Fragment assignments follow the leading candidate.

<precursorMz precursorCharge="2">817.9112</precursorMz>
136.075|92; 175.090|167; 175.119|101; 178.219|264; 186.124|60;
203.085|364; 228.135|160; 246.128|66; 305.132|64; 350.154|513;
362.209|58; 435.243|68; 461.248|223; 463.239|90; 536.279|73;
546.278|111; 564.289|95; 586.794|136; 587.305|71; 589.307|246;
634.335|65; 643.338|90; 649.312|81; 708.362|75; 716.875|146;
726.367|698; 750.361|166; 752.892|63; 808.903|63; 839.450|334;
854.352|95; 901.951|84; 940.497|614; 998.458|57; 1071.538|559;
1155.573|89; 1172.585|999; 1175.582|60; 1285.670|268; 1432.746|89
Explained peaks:
m/z 1172.585: y11+
m/z 726.367: y7+
m/z 940.497: y9+
m/z 1071.538: y10+
m/z 350.154: b3+
m/z 203.085: b2+
m/z 839.450: y8+
m/z 1285.670: y12+
m/z 589.307: y6+
m/z 461.248: y5+
m/z 175.090: a2+
m/z 716.875: y13++
m/z 586.794: y11++
m/z 546.278: b5-H2O+
m/z 175.119: y1+
m/z 564.289: b5+
m/z 643.338: y12++
m/z 463.239: b4+
m/z 1432.746: y13+
m/z 708.362: y7-H2O+
m/z 536.279: y10++
m/z 435.243: a4+
m/z 634.335: y12-H2O++
m/z 808.903: prec-H2O++
m/z 362.209: internal-FLT
Call: MAFLTMTLHQGGATR
How sure: confident
Runners-up: none in contention
Modified residues: none; Chemical formula: C70H115N21O20S2; Calculated mass: 1633.8069 Da; Mass error: +0.6 ppm; Explained intensity: 81%; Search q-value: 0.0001; Precursor neutral mass: 1633.808 Da

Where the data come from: The sample was taken from Macaca mulatta. Sample conditions: material: depleted plasma; health: cortical injury of primary motor cortex; time: 14 days after injury (before second infusion). The digestion used trypsin. Acquisition: HCD on Orbitrap Fusion Lumos.